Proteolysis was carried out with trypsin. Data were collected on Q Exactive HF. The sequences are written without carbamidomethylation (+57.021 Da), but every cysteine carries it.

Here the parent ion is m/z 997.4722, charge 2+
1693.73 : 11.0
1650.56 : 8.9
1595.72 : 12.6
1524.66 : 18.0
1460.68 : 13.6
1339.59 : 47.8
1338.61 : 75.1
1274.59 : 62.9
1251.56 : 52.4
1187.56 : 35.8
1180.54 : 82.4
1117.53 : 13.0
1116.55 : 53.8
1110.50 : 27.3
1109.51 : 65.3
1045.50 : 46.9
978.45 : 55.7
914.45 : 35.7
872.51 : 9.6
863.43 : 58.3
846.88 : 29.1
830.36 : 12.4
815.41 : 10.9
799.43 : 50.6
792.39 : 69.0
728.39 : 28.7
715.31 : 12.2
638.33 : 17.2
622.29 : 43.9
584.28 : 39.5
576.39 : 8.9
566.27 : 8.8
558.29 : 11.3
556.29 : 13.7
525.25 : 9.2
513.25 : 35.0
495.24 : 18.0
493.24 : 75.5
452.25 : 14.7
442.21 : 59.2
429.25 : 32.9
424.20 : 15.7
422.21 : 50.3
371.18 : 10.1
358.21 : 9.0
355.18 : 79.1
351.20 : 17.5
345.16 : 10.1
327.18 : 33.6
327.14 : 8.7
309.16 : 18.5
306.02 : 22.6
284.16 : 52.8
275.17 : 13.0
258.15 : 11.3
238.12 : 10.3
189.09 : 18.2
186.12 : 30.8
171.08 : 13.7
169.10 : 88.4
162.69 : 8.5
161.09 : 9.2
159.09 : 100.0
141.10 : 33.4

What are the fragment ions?
- 275.17: y2 +QK
- 422.21: y3 +M[+15.9949]
- 493.24: y4 +A
- 622.29: y5 +E
- 792.39: y7 +GL
- 863.43: y8 +A
- 978.45: y9 +D
- 1109.51: y10 +M
- 1180.54: y11 +A
- 1251.56: y12 +A
- 1338.61: y13 +S
- 1524.66: y14 +W
- 1595.72: y15 +A
- 846.88: y16 2+ +P
- 189.09: b2 +TS
- 258.15: y2-NH3
- 358.21: y3-CH4SO
- 429.25: y4-CH4SO
- 558.29: y5-CH4SO
- 728.39: y7-CH4SO
- 799.43: y8-CH4SO
- 1045.50: y10-CH4SO
- 1460.68: y14-CH4SO
- 171.08: b2-H2O
- 284.16: b3-H2O
- 452.25: b5-H2O
- 638.33: b6-H2O
- 161.09: a2
- 141.10: internal-PA-CO
- 169.10: internal-PA
- 345.16: internal-AWS
- 355.18: internal-PAW
- 442.21: internal-PAWS
- 513.25: internal-PAWSA
- 584.28: internal-PAWSAA
- 159.09: imm W

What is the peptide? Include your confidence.
TSLPAWSAAMDAGLEAM[+15.9949]QK
Conf.: 99%
Competing matches: nothing close

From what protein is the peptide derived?
Triokinase/FMN cyclase (TKFC, Q3LXA3), residues 466 to 484.

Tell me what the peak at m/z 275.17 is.
m/z 275.17 is assigned as y2, that is, the last 2 residues (QK), charge 1+.